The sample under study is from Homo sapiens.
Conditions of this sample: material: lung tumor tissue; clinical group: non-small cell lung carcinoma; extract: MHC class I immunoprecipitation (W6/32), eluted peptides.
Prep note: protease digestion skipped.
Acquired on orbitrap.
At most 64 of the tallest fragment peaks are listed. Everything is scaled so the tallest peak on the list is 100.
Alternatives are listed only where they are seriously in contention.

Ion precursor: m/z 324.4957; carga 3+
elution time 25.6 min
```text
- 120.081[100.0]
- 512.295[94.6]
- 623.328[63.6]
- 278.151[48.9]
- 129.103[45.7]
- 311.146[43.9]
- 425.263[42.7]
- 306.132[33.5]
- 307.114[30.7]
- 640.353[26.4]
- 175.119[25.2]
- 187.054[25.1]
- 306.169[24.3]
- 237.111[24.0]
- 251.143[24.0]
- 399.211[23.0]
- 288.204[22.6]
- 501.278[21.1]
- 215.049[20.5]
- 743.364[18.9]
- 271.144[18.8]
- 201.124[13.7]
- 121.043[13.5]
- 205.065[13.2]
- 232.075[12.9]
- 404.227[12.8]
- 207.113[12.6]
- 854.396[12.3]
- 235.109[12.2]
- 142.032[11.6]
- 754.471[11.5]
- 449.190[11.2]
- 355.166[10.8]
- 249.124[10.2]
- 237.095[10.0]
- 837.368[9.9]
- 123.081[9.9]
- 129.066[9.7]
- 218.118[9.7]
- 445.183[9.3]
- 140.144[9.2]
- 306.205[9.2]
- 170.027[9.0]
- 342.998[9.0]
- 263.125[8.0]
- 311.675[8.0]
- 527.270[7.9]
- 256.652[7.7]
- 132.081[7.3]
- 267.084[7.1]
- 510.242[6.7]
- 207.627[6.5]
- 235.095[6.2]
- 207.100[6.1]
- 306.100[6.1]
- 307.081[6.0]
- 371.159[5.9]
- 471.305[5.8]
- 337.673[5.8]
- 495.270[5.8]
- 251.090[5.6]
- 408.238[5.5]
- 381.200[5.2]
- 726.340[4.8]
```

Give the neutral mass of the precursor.
The m/z less the proton mass (1.00728), all multiplied by 3, is 970.465 Da.

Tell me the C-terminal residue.
L/I, leucine or isoleucine.

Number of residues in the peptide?
The peptide is 8 residues long.

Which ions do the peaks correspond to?
201.124,a2
256.652,y4(2+)
288.204,y2
311.675,y5-H2O(2+)
381.200,internal SHR
408.238,y3-NH3
425.263,y3
495.270,y4-NH3
512.295,y4
623.328,y5-NH3
640.353,y5
726.340,y6-NH3
743.364,y6
854.396,y7-H2O

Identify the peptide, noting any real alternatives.
1) VECQSHRL (prob. 99%)

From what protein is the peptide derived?
Proteasome subunit alpha type-7 (PSMA7, O14818), residues 89 to 96.